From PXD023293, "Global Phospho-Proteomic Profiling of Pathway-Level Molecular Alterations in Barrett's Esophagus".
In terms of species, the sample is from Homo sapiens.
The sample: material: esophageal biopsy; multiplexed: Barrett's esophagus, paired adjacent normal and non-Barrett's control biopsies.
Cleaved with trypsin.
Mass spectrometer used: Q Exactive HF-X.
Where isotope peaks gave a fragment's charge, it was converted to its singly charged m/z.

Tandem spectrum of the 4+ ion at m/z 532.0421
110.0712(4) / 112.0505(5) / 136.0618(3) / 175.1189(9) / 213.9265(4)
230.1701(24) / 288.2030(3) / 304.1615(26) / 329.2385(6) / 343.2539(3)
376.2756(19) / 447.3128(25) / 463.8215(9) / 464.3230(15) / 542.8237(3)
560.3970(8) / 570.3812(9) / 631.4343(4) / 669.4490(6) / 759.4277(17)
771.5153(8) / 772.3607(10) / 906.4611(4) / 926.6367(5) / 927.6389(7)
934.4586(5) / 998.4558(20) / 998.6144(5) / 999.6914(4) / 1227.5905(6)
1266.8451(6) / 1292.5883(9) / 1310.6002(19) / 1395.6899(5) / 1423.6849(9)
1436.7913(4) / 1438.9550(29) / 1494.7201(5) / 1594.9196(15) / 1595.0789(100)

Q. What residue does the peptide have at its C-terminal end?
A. That is lysine (K).

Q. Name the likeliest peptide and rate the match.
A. [+229.1629]-SNM[+15.9949]GHPEPASGLAALAK[+229.1629] (prob. 0.99)

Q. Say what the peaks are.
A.
* 376.2756 = y1
* 447.3128 = y2
* 560.3970 = y3
* 631.4343 = y4
* 772.3607 = b5
* 998.4558 = b7
* 1310.6002 = b11
* 1423.6849 = b12
* 1494.7201 = b13
* 934.4586 = b7-CH4SO
* 1292.5883 = b11-H2O
* 1395.6899 = a12
* 110.0712 = immonium H
* 230.1701 = intact tag

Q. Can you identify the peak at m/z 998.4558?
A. Identity of m/z 998.4558: b7 - the first 7 residues (SNMGHPE), charge 1+.

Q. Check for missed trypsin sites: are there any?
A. No site was missed.

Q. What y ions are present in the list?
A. y1, y2, y3 and y4.

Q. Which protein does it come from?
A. Fatty acid synthase (FASN, P49327), residues 327 to 343.